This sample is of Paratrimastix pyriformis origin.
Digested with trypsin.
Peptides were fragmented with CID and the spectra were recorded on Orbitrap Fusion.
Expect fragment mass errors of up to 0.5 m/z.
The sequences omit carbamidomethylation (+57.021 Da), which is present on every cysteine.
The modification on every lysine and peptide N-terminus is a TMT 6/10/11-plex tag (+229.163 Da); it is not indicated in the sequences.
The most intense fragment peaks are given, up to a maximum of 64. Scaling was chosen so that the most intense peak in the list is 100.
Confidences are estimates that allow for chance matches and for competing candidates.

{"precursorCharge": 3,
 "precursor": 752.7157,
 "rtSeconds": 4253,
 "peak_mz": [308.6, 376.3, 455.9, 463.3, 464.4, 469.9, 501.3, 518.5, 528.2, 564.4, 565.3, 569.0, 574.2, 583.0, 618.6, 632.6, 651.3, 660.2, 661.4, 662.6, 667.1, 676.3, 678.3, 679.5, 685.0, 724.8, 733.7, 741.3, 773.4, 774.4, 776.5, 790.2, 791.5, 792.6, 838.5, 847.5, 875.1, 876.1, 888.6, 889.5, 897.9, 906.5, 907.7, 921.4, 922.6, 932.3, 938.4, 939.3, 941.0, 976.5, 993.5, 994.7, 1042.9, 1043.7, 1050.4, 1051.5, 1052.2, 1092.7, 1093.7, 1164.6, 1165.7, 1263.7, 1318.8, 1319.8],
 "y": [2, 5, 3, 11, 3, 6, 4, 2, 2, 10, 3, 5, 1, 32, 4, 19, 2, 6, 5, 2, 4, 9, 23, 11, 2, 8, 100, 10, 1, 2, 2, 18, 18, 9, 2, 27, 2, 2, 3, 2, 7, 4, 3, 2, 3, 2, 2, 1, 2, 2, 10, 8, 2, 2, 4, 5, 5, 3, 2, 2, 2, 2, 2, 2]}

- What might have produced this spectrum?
  RDNYCPEVSDINTSK, 0.99

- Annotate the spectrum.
  733.7 b10++, 583.0 b7++, 678.3 y4, 632.6 b8++, 791.5 y5, 790.2 b11++, 463.3 y2, 679.5 y4 iso1, 564.4 y3, 993.5 y7, 792.6 y5 iso1, 676.3 b9++, 724.8 b10-NH3++ or b10-H2O++, 376.3 y1, 906.5 y6, 501.3 b2, 565.3 y3 iso1, 464.4 y2 iso1, 1092.7 y8, 907.7 y6 iso1, 774.4 y5-NH3, 921.4 b5-NH3, 941.0 b14++, 1164.6 b7, 1093.7 y8 iso1, 976.5 y7-NH3, 938.4 b5, 1165.7 b7 iso1, 939.3 b5 iso1

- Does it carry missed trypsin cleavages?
  Cleavage was missed after R1, for a total of 1.

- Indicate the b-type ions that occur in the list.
  b2, b5, b7, b8, b9, b10, b11 and b14.

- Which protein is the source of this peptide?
  40S ribosomal protein S17-B (PAPYR_7054, A0ABQ8UDV4), residues 283 to 297.